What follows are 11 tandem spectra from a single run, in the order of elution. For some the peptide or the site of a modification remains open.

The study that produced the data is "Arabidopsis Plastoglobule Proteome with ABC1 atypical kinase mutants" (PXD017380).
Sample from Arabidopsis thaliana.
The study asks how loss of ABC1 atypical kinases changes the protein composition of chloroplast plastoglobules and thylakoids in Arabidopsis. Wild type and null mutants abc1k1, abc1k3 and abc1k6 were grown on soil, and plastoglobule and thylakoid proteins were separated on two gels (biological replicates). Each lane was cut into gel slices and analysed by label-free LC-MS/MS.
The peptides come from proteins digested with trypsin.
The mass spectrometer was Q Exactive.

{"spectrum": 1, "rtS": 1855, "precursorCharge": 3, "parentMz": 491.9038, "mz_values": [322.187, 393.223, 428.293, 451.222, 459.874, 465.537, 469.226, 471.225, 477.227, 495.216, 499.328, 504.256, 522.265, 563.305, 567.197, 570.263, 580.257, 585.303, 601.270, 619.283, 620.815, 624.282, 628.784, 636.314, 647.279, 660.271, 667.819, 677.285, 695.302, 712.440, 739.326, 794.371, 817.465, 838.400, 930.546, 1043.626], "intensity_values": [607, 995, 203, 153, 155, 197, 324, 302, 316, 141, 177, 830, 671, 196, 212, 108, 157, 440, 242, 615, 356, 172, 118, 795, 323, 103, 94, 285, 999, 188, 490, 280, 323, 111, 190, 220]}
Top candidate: KGLTAEDVNEAFR with an aluminium ion in place of three protons (+23.958 Da); the site is not settled - 0.90
Peak labels:
y2: 322.187
y3: 393.223
y4: 522.265
y5: 636.314
b6: 624.282
b7: 739.326
b8: 838.400
y4-H2O: 504.256
y5-NH3: 619.283

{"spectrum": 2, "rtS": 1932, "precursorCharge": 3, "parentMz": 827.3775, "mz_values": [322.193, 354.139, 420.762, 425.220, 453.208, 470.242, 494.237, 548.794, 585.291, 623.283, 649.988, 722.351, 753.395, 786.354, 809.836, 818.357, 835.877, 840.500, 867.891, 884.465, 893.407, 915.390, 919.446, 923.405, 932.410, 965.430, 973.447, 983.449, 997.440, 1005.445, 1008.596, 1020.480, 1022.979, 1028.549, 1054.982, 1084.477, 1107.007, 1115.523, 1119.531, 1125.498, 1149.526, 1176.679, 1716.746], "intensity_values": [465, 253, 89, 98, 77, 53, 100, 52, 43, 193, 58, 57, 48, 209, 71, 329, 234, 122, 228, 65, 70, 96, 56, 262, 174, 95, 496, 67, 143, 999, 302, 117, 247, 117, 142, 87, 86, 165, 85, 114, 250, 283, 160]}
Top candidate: ANGGAVFQVNGNHETM[Oxidation]NVEGDFR picked at isotope +1 - 0.90
Peak labels:
y2: 322.193
y4: 494.237
y5: 623.283
y6: 722.351
y8: 983.449
y9: 1084.477
y14^2: 818.357
y15^2: 867.891
y17^2: 1005.445
y18^2: 1054.982
b6: 470.242
y8-H2O: 965.430
y9-CH4SO: 1020.480
y10-CH4SO: 1149.526
y14-CH4SO^2: 786.354
y14-NH3^2: 809.836
y15-H2O: 1716.746
y16-NH3^2: 923.405
y17-CH4SO^2: 973.447
y18-CH4SO^2: 1022.979
b5-NH3: 354.139
b6-NH3: 453.208

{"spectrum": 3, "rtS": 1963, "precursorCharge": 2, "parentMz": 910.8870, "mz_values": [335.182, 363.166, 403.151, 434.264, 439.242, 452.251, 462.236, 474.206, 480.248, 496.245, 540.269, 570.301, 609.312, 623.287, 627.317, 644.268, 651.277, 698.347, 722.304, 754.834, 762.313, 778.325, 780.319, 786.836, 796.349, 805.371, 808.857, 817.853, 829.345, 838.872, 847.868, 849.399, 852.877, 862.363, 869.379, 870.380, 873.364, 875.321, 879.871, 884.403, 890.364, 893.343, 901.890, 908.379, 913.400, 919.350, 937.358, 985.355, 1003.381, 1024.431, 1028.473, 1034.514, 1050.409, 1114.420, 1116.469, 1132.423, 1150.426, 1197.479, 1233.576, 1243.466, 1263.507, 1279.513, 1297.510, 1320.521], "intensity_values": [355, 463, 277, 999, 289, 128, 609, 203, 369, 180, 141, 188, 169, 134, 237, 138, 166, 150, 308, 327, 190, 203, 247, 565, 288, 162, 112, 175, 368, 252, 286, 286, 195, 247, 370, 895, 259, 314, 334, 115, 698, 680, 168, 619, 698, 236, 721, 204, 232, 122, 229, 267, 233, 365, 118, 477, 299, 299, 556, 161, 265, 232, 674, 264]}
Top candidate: EGPPVFEQPEM[Oxidation]TYEK and an aluminium ion in place of three protons (+23.958 Da), position not fixed by the fragments - 0.40
Peak labels:
y4: 540.269
y7: 913.400
y13^2: 817.853
b5: 480.248
b6: 627.317
b7: 780.319
b8: 908.379
y7-CH4SO: 849.399
y8-NH3: 1024.431
y13-H2O^2: 808.857
b4-H2O: 363.166
b5-H2O: 462.236
b6-H2O: 609.312
b7-H2O: 762.313
b8-H2O: 890.364
b10-H2O: 1116.469
b11-H2O: 1263.507
a5: 452.251
parent-H2O^2: 901.890

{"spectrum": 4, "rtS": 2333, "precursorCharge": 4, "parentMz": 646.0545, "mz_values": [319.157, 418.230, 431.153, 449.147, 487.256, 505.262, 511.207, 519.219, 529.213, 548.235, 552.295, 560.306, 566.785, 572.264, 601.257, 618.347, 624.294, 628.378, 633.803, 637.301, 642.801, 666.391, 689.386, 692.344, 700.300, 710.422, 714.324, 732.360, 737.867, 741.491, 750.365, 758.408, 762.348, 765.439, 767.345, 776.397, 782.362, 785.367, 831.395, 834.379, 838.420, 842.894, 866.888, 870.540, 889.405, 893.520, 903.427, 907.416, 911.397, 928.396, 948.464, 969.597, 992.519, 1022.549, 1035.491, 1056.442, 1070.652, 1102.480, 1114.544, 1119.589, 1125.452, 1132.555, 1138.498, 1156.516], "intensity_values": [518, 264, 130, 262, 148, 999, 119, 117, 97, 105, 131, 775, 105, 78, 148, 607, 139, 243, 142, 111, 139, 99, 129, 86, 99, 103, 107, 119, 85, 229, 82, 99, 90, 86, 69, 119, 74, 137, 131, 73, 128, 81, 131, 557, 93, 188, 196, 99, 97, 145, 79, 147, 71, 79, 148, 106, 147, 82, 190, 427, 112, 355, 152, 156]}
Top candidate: no peptide assigned

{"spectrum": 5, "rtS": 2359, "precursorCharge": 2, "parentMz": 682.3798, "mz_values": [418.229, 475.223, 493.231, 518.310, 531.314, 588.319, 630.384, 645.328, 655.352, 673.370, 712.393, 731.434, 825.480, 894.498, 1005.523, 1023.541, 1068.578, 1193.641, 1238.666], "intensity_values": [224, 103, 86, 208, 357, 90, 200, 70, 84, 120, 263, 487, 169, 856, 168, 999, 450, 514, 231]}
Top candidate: GLGLEYTVIS[Formyl]VGK - 0.85
Peak labels:
y4: 418.229
y5: 531.314
y6: 630.384
y7: 731.434
y8: 894.498
y9: 1023.541
y11: 1193.641
y9-H2O: 1005.523
y11-H2O^2: 588.319
parent-H2O^2: 673.370
internal EYTV: 493.231

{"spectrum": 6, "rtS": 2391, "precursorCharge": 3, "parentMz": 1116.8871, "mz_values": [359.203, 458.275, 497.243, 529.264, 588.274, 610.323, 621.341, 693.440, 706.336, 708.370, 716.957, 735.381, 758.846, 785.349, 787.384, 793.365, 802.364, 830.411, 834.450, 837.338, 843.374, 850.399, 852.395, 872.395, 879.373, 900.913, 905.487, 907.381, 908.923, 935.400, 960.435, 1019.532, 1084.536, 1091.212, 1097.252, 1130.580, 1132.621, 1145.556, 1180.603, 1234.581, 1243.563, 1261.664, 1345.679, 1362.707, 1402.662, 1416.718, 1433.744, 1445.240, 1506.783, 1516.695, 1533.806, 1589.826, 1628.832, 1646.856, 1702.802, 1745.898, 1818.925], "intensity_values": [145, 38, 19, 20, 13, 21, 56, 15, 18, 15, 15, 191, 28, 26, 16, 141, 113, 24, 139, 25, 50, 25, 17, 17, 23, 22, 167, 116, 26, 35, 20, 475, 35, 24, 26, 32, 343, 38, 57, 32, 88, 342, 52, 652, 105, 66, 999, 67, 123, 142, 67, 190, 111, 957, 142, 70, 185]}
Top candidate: SAEYM[Oxidation]THAPLGS[Formyl]LNSVGGVATEINAVNYVSPR - 0.55; else SAEYM[Oxidation]THAPLGSLNS[Formyl]VGGVATEINAVNYVSPR - 0.05
Peak labels, assuming the first:
y3: 359.203
y4: 458.275
y5: 621.341
y6: 735.381
y7: 834.450
y8: 905.487
y9: 1019.532
y10: 1132.621
y11: 1261.664
y12: 1362.707
y13: 1433.744
y15: 1589.826
y16: 1646.856
y17: 1745.898
b14: 1516.695
b14^2: 758.846
b15^2: 802.364
b16: 1702.802
b18^2: 908.923
y12-NH3: 1345.679
y13-NH3: 1416.718
y13-H2O^2: 708.370
y16-H2O: 1628.832
b15-H2O^2: 793.365
b16-NH3^2: 843.374
internal PLGS[Formyl]LN: 610.323

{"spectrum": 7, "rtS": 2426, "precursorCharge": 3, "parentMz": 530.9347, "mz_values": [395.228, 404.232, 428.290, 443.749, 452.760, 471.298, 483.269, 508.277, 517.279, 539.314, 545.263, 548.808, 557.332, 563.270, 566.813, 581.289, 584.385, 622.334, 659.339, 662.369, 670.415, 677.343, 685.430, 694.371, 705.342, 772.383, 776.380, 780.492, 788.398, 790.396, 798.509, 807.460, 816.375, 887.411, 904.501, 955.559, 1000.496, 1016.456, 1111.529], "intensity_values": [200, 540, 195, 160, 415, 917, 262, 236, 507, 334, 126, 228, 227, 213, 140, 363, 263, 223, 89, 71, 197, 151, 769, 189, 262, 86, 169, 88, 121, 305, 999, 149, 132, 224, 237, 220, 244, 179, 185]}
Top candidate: EAEEVEPILEALPK and an aluminium ion in place of three protons (+23.958 Da), position not fixed by the fragments - 0.90
Peak labels:
y4: 428.290
y5: 581.289
y6: 694.371
y7: 807.460
y7^2: 404.232
y8: 904.501
y8^2: 452.760
y9^2: 517.279
y10^2: 566.813
y5-H2O: 563.270
y6-NH3: 677.343
y7-H2O^2: 395.228
y8-H2O^2: 443.749
y9-H2O^2: 508.277
y11-H2O^2: 622.334

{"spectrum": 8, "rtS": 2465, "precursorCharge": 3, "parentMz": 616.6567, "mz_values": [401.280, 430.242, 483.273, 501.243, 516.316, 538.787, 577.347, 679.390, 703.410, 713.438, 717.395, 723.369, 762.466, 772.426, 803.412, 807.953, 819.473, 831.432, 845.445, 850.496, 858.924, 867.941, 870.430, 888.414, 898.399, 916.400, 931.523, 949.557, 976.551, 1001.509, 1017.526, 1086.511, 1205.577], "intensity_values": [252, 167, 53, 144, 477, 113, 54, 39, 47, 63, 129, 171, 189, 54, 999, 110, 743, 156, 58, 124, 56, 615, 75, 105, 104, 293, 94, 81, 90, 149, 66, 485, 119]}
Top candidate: LEGDRES[Formyl]TLGFVDLLR - 0.55; else LEGDREST[Formyl]LGFVDLLR - 0.30
Peak labels, assuming the first:
y4: 516.316
y7: 819.473
y12^2: 717.395
y14^2: 803.412
y15^2: 867.941
b8: 916.400
b10: 1086.511
y15-H2O^2: 858.924
b8-H2O: 898.399
a8: 888.414

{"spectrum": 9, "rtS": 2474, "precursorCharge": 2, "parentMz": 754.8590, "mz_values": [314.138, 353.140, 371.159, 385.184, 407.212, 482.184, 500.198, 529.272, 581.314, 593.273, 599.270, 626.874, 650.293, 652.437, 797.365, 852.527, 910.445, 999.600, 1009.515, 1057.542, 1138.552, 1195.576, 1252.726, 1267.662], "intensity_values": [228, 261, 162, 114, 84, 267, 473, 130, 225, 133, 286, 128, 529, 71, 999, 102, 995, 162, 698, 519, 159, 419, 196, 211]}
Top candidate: [Formyl]-SPTGEVIFGGETMR - 0.85
Peak labels:
y3: 407.212
y5: 593.273
y6: 650.293
y7: 797.365
y8: 910.445
y9: 1009.515
y10: 1138.552
y11: 1195.576
b3: 314.138
b4: 371.159
b5: 500.198
b6: 599.270
b4-H2O: 353.140
b5-H2O: 482.184

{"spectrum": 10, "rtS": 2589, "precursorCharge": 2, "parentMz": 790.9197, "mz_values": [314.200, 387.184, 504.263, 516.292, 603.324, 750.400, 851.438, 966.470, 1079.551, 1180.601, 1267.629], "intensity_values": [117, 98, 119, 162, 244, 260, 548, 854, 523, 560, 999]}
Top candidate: SILSTLDTFSGGGIGR - 0.99
Peak labels:
y6: 516.292
y7: 603.324
y8: 750.400
y9: 851.438
y10: 966.470
y11: 1079.551
y12: 1180.601
y13: 1267.629

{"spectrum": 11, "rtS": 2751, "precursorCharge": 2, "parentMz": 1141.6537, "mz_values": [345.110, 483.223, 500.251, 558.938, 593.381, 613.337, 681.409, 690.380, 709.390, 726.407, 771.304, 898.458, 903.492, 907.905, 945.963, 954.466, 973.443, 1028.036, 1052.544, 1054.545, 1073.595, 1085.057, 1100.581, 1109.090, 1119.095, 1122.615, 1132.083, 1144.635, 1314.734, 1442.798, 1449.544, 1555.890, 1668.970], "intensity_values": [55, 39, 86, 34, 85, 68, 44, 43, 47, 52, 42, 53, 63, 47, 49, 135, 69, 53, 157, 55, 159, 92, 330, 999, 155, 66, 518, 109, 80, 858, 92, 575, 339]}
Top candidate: NQTGVIIIGAGLAGLAAANQLTSK picked at isotope +1 - 0.90
Peak labels:
y6: 690.380
y9: 903.492
y11: 1073.595
y12: 1144.635
y14: 1314.734
y16: 1442.798
y17: 1555.890
y18: 1668.970
b5: 500.251
b6: 613.337
b7: 726.407
b5-NH3: 483.223
b7-NH3: 709.390